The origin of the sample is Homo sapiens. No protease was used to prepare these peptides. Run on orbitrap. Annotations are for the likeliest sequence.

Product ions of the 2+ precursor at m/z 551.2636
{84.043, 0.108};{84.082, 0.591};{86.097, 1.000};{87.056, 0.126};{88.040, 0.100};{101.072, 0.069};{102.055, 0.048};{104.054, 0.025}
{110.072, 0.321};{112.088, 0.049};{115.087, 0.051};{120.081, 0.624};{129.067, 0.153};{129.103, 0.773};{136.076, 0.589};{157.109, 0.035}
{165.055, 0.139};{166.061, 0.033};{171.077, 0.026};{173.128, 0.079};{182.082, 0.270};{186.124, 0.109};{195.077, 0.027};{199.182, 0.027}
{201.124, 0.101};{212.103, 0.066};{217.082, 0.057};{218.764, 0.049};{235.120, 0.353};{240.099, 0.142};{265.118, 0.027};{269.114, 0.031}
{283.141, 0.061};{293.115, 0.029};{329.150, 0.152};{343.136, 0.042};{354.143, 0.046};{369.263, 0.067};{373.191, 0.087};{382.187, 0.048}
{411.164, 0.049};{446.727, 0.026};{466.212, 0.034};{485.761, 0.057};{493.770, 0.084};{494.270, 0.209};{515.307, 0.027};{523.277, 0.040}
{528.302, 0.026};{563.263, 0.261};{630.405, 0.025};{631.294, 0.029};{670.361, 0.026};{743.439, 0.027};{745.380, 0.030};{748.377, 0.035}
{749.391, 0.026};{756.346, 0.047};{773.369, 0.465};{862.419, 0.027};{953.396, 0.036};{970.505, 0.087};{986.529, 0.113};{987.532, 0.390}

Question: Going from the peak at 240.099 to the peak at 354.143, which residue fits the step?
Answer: The difference is 114.044, which corresponds to asparagine (N), residue mass 114.043.

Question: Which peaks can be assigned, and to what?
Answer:
- 182.082: y1
- 329.150: y2
- 466.212: y3
- 563.263: y4
- 748.377: y6
- 862.419: y7
- 240.099: b2
- 354.143: b3
- 411.164: b4
- 773.369: b7
- 756.346: b7-NH3
- 84.043: a1
- 212.103: a2
- 745.380: a7
- 382.187: internal PHF
- 84.082: K-NH3 immonium
- 87.056: N immonium
- 101.072: Q immonium
- 110.072: H immonium
- 120.081: F immonium
- 136.076: Y immonium

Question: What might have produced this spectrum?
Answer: [-17.0265]-QQNGKPHFY (confidence 99%)

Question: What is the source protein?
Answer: Serine palmitoyltransferase 3 (SPTLC3, Q9NUV7), residues 39 to 47.